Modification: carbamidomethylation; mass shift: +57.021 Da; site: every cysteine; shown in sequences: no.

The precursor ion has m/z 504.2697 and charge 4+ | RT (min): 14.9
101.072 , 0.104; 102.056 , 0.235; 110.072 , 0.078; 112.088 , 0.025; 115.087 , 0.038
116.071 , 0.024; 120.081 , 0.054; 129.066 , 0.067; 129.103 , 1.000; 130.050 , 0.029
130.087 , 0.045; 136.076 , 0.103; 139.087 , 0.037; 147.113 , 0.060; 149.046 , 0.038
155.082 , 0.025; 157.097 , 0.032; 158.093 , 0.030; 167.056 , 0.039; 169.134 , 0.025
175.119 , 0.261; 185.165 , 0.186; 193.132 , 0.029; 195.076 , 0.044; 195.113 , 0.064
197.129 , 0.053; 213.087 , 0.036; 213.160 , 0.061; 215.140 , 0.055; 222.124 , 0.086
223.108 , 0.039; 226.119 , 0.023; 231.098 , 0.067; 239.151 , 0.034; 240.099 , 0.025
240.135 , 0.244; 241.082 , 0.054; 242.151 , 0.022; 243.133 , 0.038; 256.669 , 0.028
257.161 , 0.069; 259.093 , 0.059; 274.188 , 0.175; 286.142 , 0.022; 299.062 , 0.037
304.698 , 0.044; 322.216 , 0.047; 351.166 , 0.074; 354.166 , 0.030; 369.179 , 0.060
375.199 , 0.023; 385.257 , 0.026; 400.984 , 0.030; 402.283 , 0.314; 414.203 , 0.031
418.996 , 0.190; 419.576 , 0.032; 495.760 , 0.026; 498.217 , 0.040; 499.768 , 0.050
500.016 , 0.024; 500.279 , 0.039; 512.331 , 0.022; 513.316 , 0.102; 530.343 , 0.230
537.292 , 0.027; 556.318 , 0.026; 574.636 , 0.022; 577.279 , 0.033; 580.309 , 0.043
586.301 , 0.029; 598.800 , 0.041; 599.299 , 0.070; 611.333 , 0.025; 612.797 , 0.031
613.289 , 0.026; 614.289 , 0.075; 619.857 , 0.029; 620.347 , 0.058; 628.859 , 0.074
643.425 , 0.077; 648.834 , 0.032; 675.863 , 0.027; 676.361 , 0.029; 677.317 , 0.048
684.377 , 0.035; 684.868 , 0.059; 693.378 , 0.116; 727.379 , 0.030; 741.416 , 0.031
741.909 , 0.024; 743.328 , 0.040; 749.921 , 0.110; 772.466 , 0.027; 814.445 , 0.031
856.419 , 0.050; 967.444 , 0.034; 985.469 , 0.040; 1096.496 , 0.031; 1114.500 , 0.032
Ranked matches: {"EKEELEQREAELQKVR": "firm, 99%"}
PTMs: none; Molecular formula: C84H144N26O31; Calculated monoisotopic mass: 2013.0491 Da; Precursor mass error: +0.3 ppm; Explained intensity: 47%
Marked peaks: imm. Q (101.07) | a1 (102.06) | imm. R-NH3 (112.09) | y1-NH3 (158.09) | y1 (175.12) | y3-NH3++ (193.13) | internal EL-CO (215.14) | internal EE-CO (231.10) | b2-H2O (240.14) | internal EE-H2O (241.08) | internal LQ (242.15) | internal EL (243.13) | y2-NH3 (257.16) | internal EE (259.09) | y2 (274.19) | y5++ (322.22) | b3-H2O (369.18) | y3-NH3 (385.26) | y3 (402.28) | y10+++ (419.58) | b4-H2O (498.22) | prec-H2O++++ (499.77) | prec-NH3++++ (500.02) | y12+++ (500.28) | y4-H2O (512.33) | y4-NH3 (513.32) | y4 (530.34) | y9-NH3++ (556.32) | b9-H2O++ (577.28) | b10-H2O++ (612.80) | b10-NH3++ (613.29) | y10-H2O++ (619.86) | y10-NH3++ (620.35) | y10++ (628.86) | y5 (643.43) | b11-H2O++ (677.32) | y11-H2O++ (684.38) | y11-NH3++ (684.87) | y11++ (693.38) | y12++ (749.92) | y6 (772.47) | y13++ (814.45)

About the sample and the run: The analysed material came from Homo sapiens. Experimental condition: material: peripheral blood mononuclear cells; treatment: untreated control; extract: nuclear proteins; method: Q Exactive LC-MS/MS. Protein digestion was performed with trypsin. Acquired with HCD fragmentation.